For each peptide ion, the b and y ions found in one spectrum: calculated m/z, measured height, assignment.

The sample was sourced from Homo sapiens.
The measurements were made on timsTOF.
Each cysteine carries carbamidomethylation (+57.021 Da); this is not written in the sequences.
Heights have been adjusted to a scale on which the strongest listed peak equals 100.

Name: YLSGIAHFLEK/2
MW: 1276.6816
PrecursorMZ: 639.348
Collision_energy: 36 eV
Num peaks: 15
276.155 54 y2
277.155 41 b2
389.239 45 y3
421.208 29 b4
534.292 41 b5
536.308 33 y4
673.367 38 y5
742.388 41 b7
744.404 51 y6
857.488 25 y7
889.457 21 b8
914.509 40 y8
1001.541 100 y9
1002.541 57 b9
1114.625 35 y10

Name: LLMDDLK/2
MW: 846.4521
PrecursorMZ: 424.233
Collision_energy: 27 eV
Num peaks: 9
227.175 6 b2
260.197 15 y2
358.216 7 b3
375.224 24 y3
473.243 4 b4
490.251 19 y4
588.270 2 b5
621.291 100 y5
734.375 56 y6

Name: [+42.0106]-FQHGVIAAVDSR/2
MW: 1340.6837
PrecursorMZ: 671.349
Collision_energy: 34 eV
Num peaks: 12
318.145 92 b2
455.204 81 b3
476.246 100 y4
512.225 44 b4
611.294 62 b5
618.321 78 y6
731.405 68 y7
830.473 87 y8
866.452 38 b8
887.495 40 y9
1024.553 52 y10
1080.547 83 b10

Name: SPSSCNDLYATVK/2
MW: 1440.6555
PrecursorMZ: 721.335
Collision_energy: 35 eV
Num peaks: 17
246.181 25 y2
272.124 87 b3
347.229 41 y3
418.266 80 y4
519.187 94 b5
581.329 79 y5
633.230 59 b6
694.413 50 y6
748.257 100 b7
809.440 86 y7
861.341 77 b8
923.483 48 y8
1083.514 72 y9
1095.441 47 b10
1170.546 53 y10
1257.578 24 y11
1295.557 28 b12

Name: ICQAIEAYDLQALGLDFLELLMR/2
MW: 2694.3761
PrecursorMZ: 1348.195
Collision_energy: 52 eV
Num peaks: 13
306.159 58 y2
419.243 50 y3
473.218 100 b4
661.370 49 y5
715.344 85 b6
774.454 47 y6
786.381 27 b7
949.445 35 b8
1064.472 24 b9
1149.634 76 y9
1177.556 68 b10
1206.655 30 y10
1489.736 25 b13

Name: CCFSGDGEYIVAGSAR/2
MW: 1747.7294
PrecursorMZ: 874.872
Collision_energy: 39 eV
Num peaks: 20
321.069 38 b2
333.188 47 y3
390.210 41 y4
461.247 36 y5
468.137 30 b3
555.169 33 b4
560.315 39 y6
673.399 21 y7
727.217 26 b6
836.462 100 y8
913.281 27 b8
1022.527 16 y10
1076.345 18 b9
1137.553 19 y11
1189.429 17 b10
1194.575 25 y12
1281.607 23 y13
1288.497 27 b11
1359.534 20 b12
1428.675 24 y14

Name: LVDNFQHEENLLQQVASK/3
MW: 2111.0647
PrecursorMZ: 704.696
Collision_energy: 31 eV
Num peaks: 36
213.160 18 b2
305.182 22 y3
328.187 60 b3
387.229 43 y7 2+
404.250 75 y4
442.230 42 b4
443.771 67 y8 2+
500.793 35 y9 2+
532.309 19 y5
589.298 30 b5
613.775 52 b10 2+
660.367 100 y6
670.318 81 b11 2+
698.365 23 y12 2+
726.859 42 b12 2+
762.394 14 y13 2+
773.452 76 y7
790.889 27 b13 2+
835.928 46 y14 2+
854.416 17 b7
854.918 20 b14 2+
886.536 52 y8
892.950 61 y15 2+
939.971 43 b16 2+
950.463 69 y16 2+
983.458 28 b8
999.998 89 y17 2+
1000.579 35 y9
1112.501 21 b9
1129.621 19 y10
1226.544 33 b10
1258.664 21 y11
1339.628 12 b11
1395.723 33 y12
1452.712 35 b12
1580.770 12 b13

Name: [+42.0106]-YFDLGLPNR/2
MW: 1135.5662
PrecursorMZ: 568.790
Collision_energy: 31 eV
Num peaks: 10
353.150 47 b2
386.215 45 y3
468.177 21 b3
499.299 33 y4
556.320 70 y5
581.261 23 b4
638.282 45 b5
669.404 68 y6
784.431 100 y7
931.500 31 y8

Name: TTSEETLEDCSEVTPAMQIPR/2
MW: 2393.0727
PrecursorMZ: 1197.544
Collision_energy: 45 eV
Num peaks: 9
272.172 100 y2
513.314 88 y4
548.220 42 b5
644.355 71 y5
715.392 47 y6
812.445 94 y7
913.492 39 y8
1012.561 40 y9
1481.595 64 b13

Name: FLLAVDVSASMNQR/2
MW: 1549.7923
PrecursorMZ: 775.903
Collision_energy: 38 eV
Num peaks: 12
261.160 91 b2
374.244 63 b3
445.281 34 b4
548.261 57 y4
635.293 43 y5
659.376 88 b6
706.330 48 y6
793.362 93 y7
892.431 67 y8
1007.457 100 y9
1106.526 30 y10
1177.563 55 y11

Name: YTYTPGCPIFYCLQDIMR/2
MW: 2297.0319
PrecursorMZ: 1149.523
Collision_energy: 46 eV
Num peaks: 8
419.243 35 y3
428.182 54 b3
529.229 100 b4
626.282 49 b5
843.334 71 b7
935.444 62 y7
1053.471 76 b9
1455.712 43 y11

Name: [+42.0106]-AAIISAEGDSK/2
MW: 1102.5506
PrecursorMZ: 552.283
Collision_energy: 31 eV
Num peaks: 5
298.176 87 b3
535.236 90 y5
693.305 49 y7
806.389 100 y8
919.473 33 y9

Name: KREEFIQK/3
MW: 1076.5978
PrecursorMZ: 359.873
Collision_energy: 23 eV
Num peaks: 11
275.171 70 y2
345.682 93 b5 2+
388.255 56 y3
414.246 71 b3
466.253 81 b7 2+
475.259 100 y7 2+
535.324 47 y4
543.289 25 b4
690.357 53 b5
793.409 31 y6
803.441 36 b6